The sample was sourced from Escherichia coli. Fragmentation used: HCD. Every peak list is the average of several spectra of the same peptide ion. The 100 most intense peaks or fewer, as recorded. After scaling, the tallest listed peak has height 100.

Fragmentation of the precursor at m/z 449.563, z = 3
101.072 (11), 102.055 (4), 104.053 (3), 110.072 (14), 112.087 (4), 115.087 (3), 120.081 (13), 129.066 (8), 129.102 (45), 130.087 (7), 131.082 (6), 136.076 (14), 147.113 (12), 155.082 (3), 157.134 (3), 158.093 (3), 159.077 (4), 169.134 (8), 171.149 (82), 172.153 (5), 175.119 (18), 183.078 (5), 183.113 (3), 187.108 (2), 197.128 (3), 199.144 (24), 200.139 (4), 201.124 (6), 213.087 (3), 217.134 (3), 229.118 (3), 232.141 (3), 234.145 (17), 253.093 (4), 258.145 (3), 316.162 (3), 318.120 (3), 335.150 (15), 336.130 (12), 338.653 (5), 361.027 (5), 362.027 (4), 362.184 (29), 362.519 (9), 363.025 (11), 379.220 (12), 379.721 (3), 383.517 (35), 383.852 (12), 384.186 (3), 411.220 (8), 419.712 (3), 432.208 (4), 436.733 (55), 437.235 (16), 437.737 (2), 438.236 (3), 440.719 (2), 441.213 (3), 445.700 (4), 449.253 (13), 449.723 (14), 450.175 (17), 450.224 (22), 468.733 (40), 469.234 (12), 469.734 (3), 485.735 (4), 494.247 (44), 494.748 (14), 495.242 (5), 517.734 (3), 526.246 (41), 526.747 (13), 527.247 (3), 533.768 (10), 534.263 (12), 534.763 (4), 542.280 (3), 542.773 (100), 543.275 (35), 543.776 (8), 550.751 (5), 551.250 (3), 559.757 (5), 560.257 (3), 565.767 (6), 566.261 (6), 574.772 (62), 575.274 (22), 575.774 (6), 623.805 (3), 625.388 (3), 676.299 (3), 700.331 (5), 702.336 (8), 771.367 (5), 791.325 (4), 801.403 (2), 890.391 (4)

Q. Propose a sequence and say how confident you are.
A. VVPN(+0.98)DREITM(+15.99)R
Certainty: 98%
Other candidates: none

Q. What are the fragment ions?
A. 102.055 -> imm E, 104.053 -> imm M, 112.087 -> imm R-NH3, 158.093 -> y1-NH3, 171.149 -> a2, 172.153 -> a2 13C, 175.119 -> y1, 199.144 -> b2, 383.517 -> y9+++, 383.852 -> y9+++ 13C, 384.186 -> y9+++ 13C2, 411.220 -> b4, 436.733 -> y7-CH4SO++, 437.235 -> y7-CH4SO++ 13C, 437.737 -> y7-CH4SO++ 13C2, 468.733 -> y7++, 469.234 -> y7++ 13C, 469.734 -> y7++ 13C2, 517.734 -> y8-NH3++, 526.246 -> b5, 527.247 -> b5 13C, 542.773 -> y9-CH4SO++, 543.275 -> y9-CH4SO++ 13C, 543.776 -> y9-CH4SO++ 13C2, 565.767 -> y9-H2O++, 566.261 -> y9-NH3++, 574.772 -> y9++, 575.274 -> y9++ 13C, 575.774 -> y9++ 13C2